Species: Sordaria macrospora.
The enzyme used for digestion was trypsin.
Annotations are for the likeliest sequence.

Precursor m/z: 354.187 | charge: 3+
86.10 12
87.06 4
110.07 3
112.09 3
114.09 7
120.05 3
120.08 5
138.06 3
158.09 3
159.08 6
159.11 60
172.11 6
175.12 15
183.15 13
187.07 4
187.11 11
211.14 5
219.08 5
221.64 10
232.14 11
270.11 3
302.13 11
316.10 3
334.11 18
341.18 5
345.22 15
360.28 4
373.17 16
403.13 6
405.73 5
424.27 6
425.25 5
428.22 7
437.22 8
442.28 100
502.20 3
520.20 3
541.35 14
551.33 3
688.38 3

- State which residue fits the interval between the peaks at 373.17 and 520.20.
  Difference 147.03, in line with methionine (M) with oxidation (residue mass 147.04).

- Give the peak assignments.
  175.12: y1 | 232.14: y2 | 345.22: y3 | 442.28: y4 | 221.64: y4^2 | 541.35: y5 | 688.38: y6 | 187.11: b2 | 302.13: b3 | 373.17: b4 | 520.20: b5 | 158.09: y1-17 | 424.27: y4-18 | 425.25: y4-17 | 502.20: b5-18 | 159.11: a2 | 159.08: DA-28 internal | 183.15: PI-28 internal | 187.07: DA internal | 211.14: PI internal | 219.08: AM[Oxidation] internal | 334.11: DAM[Oxidation] internal | 86.10: imm. L/I | 112.09: imm. R-17

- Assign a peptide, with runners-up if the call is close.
  SVDAM[Oxidation]VPIGR
Confidence in the match: near certain

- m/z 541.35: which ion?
  The peak at m/z 541.35 is assigned to y5, which represents the last 5 residues (VPIGR), charge 1+.

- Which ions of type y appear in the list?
  y1, y2, y3, y4, y5 and y6.